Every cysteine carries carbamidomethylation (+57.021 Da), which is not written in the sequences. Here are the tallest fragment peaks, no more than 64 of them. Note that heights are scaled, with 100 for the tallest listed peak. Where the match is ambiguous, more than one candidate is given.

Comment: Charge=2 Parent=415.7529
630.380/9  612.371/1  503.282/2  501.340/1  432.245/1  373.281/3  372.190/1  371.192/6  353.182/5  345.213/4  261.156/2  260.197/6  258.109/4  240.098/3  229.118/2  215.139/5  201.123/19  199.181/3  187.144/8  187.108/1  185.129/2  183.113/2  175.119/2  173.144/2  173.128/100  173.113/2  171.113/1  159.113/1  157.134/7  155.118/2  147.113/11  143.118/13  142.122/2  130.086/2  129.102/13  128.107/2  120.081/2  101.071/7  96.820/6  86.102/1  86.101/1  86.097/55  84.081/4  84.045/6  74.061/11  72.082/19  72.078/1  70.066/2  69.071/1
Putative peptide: TVEQLLK
Chance of being right: 0.99
Alternative assignments: n/a
Formula: C37H67N9O12
Share of listed intensity explained: 80%
Backbone bonds with an ion: 5 of 6
Taxon: Escherichia coli
Residues the ladder does not order: T1-V2
What each peak is:
72.082,immonium V
74.061,a1
84.045,immonium E-H2O
84.081,immonium K-NH3
86.097,immonium L/I
101.071,immonium Q
129.102,y1-H2O
130.086,y1-NH3
147.113,y1
173.128,a2
183.113,b2-H2O
201.123,b2
229.118,int(VE)
240.098,int(EQ-H2O)
258.109,int(EQ)
260.197,y2
353.182,int(EQL-H2O)
371.192,int(EQL)
373.281,y3
501.340,y4
612.371,y5-H2O
630.380,y5

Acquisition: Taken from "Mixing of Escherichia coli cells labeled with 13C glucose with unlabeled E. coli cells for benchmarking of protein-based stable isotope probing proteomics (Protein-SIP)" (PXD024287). The sample material stems from Escherichia coli. Digest: trypsin. These are HCD spectra acquired on Q Exactive Plus.